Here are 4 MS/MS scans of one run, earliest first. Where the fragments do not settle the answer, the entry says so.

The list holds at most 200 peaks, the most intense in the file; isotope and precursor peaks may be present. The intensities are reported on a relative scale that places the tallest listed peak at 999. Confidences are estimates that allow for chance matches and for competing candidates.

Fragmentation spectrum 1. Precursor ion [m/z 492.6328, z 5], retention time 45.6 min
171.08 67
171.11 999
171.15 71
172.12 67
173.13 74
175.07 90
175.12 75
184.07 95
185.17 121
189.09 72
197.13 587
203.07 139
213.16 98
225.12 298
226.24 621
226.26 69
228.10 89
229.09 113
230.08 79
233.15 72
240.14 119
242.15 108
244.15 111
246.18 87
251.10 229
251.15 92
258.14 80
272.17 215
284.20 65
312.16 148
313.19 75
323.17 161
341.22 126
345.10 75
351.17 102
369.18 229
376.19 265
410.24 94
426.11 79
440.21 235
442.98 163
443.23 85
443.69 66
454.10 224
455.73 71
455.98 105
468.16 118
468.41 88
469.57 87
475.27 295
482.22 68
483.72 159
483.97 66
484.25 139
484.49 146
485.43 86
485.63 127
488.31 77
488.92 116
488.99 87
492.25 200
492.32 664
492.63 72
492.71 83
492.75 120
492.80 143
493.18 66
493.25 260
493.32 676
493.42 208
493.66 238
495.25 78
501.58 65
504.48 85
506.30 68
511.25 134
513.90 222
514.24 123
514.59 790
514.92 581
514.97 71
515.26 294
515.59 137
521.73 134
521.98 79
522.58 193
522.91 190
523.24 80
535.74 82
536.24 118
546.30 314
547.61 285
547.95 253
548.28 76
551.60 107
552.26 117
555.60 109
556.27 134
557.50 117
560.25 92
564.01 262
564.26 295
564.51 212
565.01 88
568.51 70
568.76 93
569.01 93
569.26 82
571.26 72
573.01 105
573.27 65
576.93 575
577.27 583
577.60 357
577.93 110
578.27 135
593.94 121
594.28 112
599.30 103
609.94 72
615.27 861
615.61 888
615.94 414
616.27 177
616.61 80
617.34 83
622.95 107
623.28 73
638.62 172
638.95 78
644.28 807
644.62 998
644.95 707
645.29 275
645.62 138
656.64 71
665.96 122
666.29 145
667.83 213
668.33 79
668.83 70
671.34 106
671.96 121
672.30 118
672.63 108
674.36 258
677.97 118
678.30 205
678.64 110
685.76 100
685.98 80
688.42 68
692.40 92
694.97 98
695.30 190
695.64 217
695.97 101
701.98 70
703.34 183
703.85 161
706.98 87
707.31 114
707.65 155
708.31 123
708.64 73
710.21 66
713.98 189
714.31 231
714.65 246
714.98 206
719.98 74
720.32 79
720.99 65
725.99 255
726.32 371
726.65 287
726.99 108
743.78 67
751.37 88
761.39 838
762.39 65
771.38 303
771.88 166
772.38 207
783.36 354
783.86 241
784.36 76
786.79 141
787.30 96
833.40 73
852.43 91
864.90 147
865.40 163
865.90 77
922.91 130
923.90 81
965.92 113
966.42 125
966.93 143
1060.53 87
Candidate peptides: {"AVLGSTSDYC[Carbamidomethyl]AHHAHC[Carbamidomethyl]SVM[Oxidation]IVK": "99%"}
Modifications: carbamidomethylation on C10, carbamidomethylation on C16 and oxidation on M19; Chemical formula: C103H163N31O33S3; Observed mass: 2458.128 Da; Order not fixed by the main ion series: A1-V2, S17-V18, M19-I20, V21-K22
Matched peaks: 171.11: b2, 172.12: b2 M+1, 240.14: internal LGS-18, 246.18: y2, 258.14: internal LGS, 284.20: b3, 341.22: b4, 410.24: b5-18, 492.63: p^5+, 495.25: y8^2+, 506.30: y4, 522.58: y13^3+, 522.91: y13^3+ M+1, 523.24: y13^3+ M+2, 576.93: y14^3+, 577.27: y14^3+ M+1, 577.60: y14^3+ M+2, 577.93: y14^3+ M+3, 599.30: y10^2+, 615.27: y15^3+, 615.61: y15^3+ M+1, 615.94: y15^3+ M+2, 616.27: y15^3+ M+3, 644.28: y16^3+, 644.62: y16^3+ M+1, 644.95: y16^3+ M+2, 645.29: y16^3+ M+3, 667.83: y11^2+, 668.33: y11^2+ M+1, 671.34: y12-64^2+, 677.97: y17^3+, 678.30: y17^3+ M+1, 678.64: y17^3+ M+2, 692.40: y6, 703.34: y12^2+, 703.85: y12^2+ M+1, 706.98: y18^3+, 707.31: y18^3+ M+1, 707.65: y18^3+ M+2, 725.99: y19^3+, 726.32: y19^3+ M+1, 726.65: y19^3+ M+2, 726.99: y19^3+ M+3, 783.36: y13^2+, 783.86: y13^2+ M+1, 784.36: y13^2+ M+2, 852.43: y7, 864.90: y14^2+, 865.40: y14^2+ M+1, 865.90: y14^2+ M+2, 965.92: y16^2+, 966.42: y16^2+ M+1, 966.93: y16^2+ M+2, 1060.53: y9

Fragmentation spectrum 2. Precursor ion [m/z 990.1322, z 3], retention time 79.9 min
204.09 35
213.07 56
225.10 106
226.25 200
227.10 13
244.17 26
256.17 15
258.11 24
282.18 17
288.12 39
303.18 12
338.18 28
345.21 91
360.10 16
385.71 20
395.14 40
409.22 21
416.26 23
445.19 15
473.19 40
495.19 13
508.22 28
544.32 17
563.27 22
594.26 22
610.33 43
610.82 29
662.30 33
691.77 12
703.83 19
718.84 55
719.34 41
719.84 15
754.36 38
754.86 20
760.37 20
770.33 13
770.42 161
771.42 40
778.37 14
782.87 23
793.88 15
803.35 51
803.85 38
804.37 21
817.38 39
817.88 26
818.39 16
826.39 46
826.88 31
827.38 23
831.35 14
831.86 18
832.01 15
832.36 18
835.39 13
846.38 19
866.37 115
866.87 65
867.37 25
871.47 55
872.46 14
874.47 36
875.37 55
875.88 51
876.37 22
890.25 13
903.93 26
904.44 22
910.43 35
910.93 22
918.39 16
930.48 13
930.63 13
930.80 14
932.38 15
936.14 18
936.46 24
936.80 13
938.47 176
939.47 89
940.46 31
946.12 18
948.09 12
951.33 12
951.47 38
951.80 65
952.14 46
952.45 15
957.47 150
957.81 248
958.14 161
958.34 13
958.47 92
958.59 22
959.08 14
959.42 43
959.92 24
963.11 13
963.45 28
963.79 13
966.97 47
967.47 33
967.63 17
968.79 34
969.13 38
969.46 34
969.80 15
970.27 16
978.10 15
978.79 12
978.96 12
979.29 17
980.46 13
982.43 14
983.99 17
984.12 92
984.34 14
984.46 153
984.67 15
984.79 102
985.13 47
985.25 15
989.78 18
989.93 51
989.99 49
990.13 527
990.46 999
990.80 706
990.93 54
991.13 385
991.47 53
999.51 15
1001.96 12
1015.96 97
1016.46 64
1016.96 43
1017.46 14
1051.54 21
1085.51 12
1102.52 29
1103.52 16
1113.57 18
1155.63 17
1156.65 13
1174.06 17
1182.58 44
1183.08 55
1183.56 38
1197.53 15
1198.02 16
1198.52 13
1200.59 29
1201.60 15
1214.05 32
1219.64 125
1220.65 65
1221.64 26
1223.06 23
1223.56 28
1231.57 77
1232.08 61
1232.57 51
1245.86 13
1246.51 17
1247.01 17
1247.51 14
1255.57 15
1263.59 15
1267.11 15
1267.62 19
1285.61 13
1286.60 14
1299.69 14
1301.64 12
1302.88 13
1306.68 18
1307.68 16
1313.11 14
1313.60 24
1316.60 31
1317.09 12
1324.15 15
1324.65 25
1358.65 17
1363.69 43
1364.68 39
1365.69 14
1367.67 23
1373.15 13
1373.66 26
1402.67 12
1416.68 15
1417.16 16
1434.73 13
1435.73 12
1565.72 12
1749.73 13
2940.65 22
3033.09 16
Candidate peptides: {"HSIAGSSVRDDES[Phospho]LAGSPALPSYM[Oxidation]VPTK": "75%", "HSIAGS[Phospho]SVRDDESLAGSPALPSYM[Oxidation]VPTK": "10%"}
Observed mass: 2967.375 Da
Matched peaks under the best match: 225.10: b2, 282.18: internal PAL, 338.18: b3, 345.21: y3, 409.22: b4, 495.19: internal PSYM[Oxidation], 563.27: b11^2+, 594.26: internal PSYM[Oxidation]V, 610.33: y11^2+, 662.30: b13-98^2+, 718.84: b14-98^2+, 719.34: b14-98^2+ M+1, 719.84: b14-98^2+ M+2, 754.36: b15-98^2+, 754.86: b15-98^2+ M+1, 782.87: b16-98^2+, 803.35: b15^2+, 803.85: b15^2+ M+1, 826.39: b17-98^2+, 826.88: b17-98^2+ M+1, 827.38: b17-98^2+ M+2, 831.86: b16^2+, 832.36: b16^2+ M+1, 866.37: b17-18^2+, 866.87: b17-18^2+ M+1, 867.37: b17-18^2+ M+2, 874.47: y8-64, 875.37: b17^2+, 875.88: b17^2+ M+1, 876.37: b17^2+ M+2, 910.43: b19-98^2+, 910.93: b19-98^2+ M+1, 938.47: y8, 939.47: y8 M+1, 957.47: p-98^3+, 957.81: p-98^3+ M+1, 958.14: p-98^3+ M+2, 958.47: p-98^3+ M+3, 959.42: b19^2+, 959.92: b19^2+ M+1, 966.97: b20-98^2+, 967.47: b20-98^2+ M+1, 968.79: p-64^3+, 969.13: p-64^3+ M+1, 969.46: p-64^3+ M+2, 969.80: p-64^3+ M+3, 984.12: p-18^3+, 984.46: p-18^3+ M+1, 984.79: p-18^3+ M+2, 985.13: p-18^3+ M+3, 990.13: p^3+, 990.46: p^3+ M+1, 990.80: p^3+ M+2, 991.13: p^3+ M+3, 1015.96: b20^2+, 1016.46: b20^2+ M+1, 1016.96: b20^2+ M+2, 1017.46: b20^2+ M+3, 1051.54: y9, 1214.05: b24-98^2+, 1219.64: y11, 1220.65: y11 M+1, 1231.57: y24-98^2+, 1232.08: y24-98^2+ M+1, 1232.57: y24-98^2+ M+2, 1263.59: b25-98^2+, 1267.11: y25-98^2+, 1267.62: y25-98^2+ M+1, 1299.69: y13-64, 1306.68: y12, 1307.68: y12 M+1, 1363.69: y13, 1364.68: y13 M+1, 1365.69: y13 M+2, 1434.73: y14, 1435.73: y14 M+1, 1749.73: b17

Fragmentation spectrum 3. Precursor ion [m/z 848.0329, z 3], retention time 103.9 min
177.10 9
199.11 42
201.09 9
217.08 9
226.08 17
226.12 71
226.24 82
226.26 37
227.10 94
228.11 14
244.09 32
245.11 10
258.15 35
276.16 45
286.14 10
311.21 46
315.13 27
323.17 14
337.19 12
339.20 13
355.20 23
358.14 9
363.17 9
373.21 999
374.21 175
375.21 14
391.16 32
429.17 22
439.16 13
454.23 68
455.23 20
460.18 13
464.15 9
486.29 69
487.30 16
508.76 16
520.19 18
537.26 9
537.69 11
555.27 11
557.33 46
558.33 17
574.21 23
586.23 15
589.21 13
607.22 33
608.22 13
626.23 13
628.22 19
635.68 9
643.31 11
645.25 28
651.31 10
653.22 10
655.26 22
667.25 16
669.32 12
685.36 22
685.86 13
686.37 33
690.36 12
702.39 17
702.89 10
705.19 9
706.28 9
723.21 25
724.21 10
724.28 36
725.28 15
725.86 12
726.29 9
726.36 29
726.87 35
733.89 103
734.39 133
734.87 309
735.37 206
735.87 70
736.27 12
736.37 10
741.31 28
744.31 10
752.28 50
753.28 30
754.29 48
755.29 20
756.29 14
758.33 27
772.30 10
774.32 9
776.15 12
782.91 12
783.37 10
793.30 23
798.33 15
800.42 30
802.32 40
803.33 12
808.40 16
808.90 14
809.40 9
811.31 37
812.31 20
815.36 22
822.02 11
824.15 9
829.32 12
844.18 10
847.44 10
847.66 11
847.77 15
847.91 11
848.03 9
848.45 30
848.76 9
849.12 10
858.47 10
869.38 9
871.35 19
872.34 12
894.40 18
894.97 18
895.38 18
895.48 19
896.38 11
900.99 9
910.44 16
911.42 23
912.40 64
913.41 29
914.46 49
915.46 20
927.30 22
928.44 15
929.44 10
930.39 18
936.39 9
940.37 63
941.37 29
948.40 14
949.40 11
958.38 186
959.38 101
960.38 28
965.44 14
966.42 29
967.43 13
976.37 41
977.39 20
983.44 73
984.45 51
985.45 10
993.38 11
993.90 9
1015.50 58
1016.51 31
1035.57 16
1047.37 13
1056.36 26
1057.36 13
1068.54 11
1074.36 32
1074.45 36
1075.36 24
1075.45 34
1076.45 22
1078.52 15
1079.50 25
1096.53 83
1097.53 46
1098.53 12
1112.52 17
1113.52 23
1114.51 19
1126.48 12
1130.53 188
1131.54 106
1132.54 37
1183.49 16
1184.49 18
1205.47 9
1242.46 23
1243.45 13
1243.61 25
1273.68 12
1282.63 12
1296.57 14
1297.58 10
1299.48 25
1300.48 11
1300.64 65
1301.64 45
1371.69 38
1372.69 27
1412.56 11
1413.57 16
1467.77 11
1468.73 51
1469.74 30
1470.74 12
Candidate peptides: {"SSS[Phospho]FSM[Oxidation]FGFPAGIDTNNEAIPEK": "30%", "SSSFS[Phospho]M[Oxidation]FGFPAGIDTNNEAIPEK": "25%", "SS[Phospho]SFSM[Oxidation]FGFPAGIDTNNEAIPEK": "25%", "S[Phospho]SSFSM[Oxidation]FGFPAGIDTNNEAIPEK": "20%"}
Observed mass: 2541.077 Da
Matched peaks under the best match: 199.11: internal PE-28, 201.09: internal EA, 217.08: internal DT, 226.12: internal PAG, 227.10: internal PE, 228.11: internal PE M+1, 244.09: b3-98, 258.15: y2-18, 276.16: y2, 286.14: internal GID, 315.13: internal NEA, 339.20: internal PAGI, 355.20: y3-18, 358.14: internal NNE, 373.21: y3, 374.21: y3 M+1, 375.21: y3 M+2, 391.16: b4-98, 429.17: internal NNEA, 439.16: internal SM[Oxidation]FG, 454.23: internal PAGID, 455.23: internal PAGID M+1, 486.29: y4, 487.30: y4 M+1, 555.27: internal PAGIDT, 557.33: y5, 558.33: y5 M+1, 686.37: y6, 705.19: b6-18, 723.21: b6, 724.21: b6 M+1, 725.86: y14-18^2+, 726.36: y14-17^2+, 726.87: y14-17^2+ M+1, 734.87: y14^2+, 735.37: y14^2+ M+1, 735.87: y14^2+ M+2, 736.37: y14^2+ M+3, 772.30: b7-98, 800.42: y7, 808.40: y15^2+, 808.90: y15^2+ M+1, 809.40: y15^2+ M+2, 829.32: b8-98, 848.03: p^3+, 910.44: y17^2+, 914.46: y8, 915.46: y8 M+1, 927.30: b8, 1015.50: y9, 1016.51: y9 M+1, 1056.36: b9-18, 1057.36: b9-18 M+1, 1074.36: b9, 1075.36: b9 M+1, 1112.52: y10-18, 1113.52: y10-17, 1130.53: y10, 1131.54: y10 M+1, 1132.54: y10 M+2, 1242.46: b11, 1243.45: b11 M+1, 1243.61: y11, 1282.63: y12-18, 1299.48: b12, 1300.48: b12 M+1, 1300.64: y12, 1301.64: y12 M+1, 1371.69: y13, 1372.69: y13 M+1, 1412.56: b13, 1413.57: b13 M+1, 1468.73: y14, 1469.74: y14 M+1, 1470.74: y14 M+2

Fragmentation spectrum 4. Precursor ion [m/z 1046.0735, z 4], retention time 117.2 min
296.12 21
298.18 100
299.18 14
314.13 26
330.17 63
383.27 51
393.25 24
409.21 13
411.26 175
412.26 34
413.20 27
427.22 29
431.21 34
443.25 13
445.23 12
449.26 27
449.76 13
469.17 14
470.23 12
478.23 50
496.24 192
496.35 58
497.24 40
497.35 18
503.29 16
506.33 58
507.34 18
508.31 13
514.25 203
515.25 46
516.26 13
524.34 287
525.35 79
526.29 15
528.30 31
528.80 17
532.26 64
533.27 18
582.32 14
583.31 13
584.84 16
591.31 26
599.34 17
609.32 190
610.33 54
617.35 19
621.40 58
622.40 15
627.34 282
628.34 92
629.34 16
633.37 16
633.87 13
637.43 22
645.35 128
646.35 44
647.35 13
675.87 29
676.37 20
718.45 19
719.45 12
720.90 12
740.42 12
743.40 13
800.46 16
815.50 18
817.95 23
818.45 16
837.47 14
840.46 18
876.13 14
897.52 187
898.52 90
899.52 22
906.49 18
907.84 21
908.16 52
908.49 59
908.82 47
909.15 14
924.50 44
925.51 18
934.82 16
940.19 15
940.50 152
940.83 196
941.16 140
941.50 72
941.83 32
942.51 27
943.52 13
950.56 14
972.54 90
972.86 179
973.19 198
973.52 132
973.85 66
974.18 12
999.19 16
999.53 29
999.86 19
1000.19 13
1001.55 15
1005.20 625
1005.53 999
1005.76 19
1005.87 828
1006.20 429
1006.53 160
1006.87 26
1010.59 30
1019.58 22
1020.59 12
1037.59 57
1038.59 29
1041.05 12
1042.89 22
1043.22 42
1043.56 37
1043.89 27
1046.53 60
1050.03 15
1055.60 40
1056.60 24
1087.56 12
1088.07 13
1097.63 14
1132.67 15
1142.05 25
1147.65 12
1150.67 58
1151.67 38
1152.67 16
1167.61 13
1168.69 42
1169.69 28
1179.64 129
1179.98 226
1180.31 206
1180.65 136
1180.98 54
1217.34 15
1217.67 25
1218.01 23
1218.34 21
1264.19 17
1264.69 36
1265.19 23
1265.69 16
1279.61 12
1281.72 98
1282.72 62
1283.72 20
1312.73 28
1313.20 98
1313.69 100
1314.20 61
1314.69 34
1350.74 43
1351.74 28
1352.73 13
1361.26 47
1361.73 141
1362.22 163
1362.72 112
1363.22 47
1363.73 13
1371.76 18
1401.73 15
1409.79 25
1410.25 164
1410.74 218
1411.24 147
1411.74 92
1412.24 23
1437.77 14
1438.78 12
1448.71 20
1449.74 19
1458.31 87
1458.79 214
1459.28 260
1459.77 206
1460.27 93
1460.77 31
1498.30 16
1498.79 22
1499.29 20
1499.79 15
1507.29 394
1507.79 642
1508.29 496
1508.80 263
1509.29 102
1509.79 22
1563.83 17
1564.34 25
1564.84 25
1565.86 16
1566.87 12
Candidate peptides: {"SIETTIPSIILPPPPPGPLSPVTTAQKS[Phospho]PSSLPPSLSLQR": "85%"}
Modifications: phosphorylation on S28; Chemical formula: C186H311N46O60P; Observed mass: 4180.265 Da; Order not fixed by the main ion series: S1-E3, P7-I9, P14-S20, P21-K27, P29-S30, S31-L32, P34-L36, S37-R40
Matched peaks: 298.18: internal IPS, 299.18: internal IPS M+1, 330.17: b3, 411.26: internal IPSI, 412.26: internal IPSI M+1, 413.20: b4-18, 431.21: b4, 445.23: internal IETT, 449.26: y8^2+, 449.76: y8^2+ M+1, 503.29: y4, 514.25: b5-18, 515.25: b5-18 M+1, 516.26: b5-18 M+2, 524.34: internal PSIIL, 525.35: internal PSIIL M+1, 532.26: b5, 533.27: b5 M+1, 617.35: a6, 621.40: internal PSIILP, 622.40: internal PSIILP M+1, 627.34: b6-18, 628.34: b6-18 M+1, 629.34: b6-18 M+2, 645.35: b6, 646.35: b6 M+1, 647.35: b6 M+2, 675.87: y13-98^2+, 676.37: y13-98^2+ M+1, 800.46: y7, 897.52: y8, 898.52: y8 M+1, 899.52: y8 M+2, 924.50: b9-18, 925.51: b9-18 M+1, 940.50: y27^3+, 940.83: y27^3+ M+1, 941.16: y27^3+ M+2, 941.50: y27^3+ M+3, 942.51: b9, 943.52: b9 M+1, 1005.20: y29^3+, 1005.53: y29^3+ M+1, 1005.87: y29^3+ M+2, 1006.20: y29^3+ M+3, 1037.59: b10-18, 1038.59: b10-18 M+1, 1042.89: y30^3+, 1043.22: y30^3+ M+1, 1043.56: y30^3+ M+2, 1043.89: y30^3+ M+3, 1055.60: b10, 1056.60: b10 M+1, 1087.56: y20^2+, 1088.07: y20^2+ M+1, 1097.63: y10, 1150.67: b11-18, 1151.67: b11-18 M+1, 1168.69: b11, 1169.69: b11 M+1, 1179.64: y34^3+, 1179.98: y34^3+ M+1, 1180.31: y34^3+ M+2, 1180.65: y34^3+ M+3, 1217.34: y35^3+, 1217.67: y35^3+ M+1, 1218.01: y35^3+ M+2, 1218.34: y35^3+ M+3, 1264.19: y25-98^2+, 1264.69: y12-17, 1265.69: y12-17 M+1, 1281.72: y12, 1282.72: y12 M+1, 1283.72: y12 M+2, 1312.73: y26-98^2+, 1350.74: y13-98, 1351.74: y13-98 M+1, 1361.26: y27-98^2+, 1401.73: y27-17^2+, 1409.79: y28-98^2+, 1410.25: y27^2+, 1410.74: y27^2+ M+1, 1411.24: y27^2+ M+2, 1411.74: y27^2+ M+3, 1448.71: y13, 1458.31: y29-98^2+, 1498.30: y29-18^2+, 1498.79: y29-18^2+ M+1, 1499.29: y29-18^2+ M+2, 1499.79: y29-18^2+ M+3, 1507.29: y29^2+, 1507.79: y29^2+ M+1, 1508.29: y29^2+ M+2, 1508.80: y29^2+ M+3, 1563.83: y30^2+, 1564.34: y30^2+ M+1, 1564.84: y30^2+ M+2

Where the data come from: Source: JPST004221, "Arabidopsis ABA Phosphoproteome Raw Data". Sample source (organism): Arabidopsis thaliana. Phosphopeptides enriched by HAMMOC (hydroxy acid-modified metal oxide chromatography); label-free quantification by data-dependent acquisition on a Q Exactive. Sample details: strain: Col-0; genotype: wild type; material: shoot; treatment: abscisic acid (ABA); dose: 50 µM; time: 90 min; extract: phosphopeptide enrichment (HAMMOC). Digestion was done with trypsin. For these measurements the instrument was Q Exactive and fragmentation was done by HCD.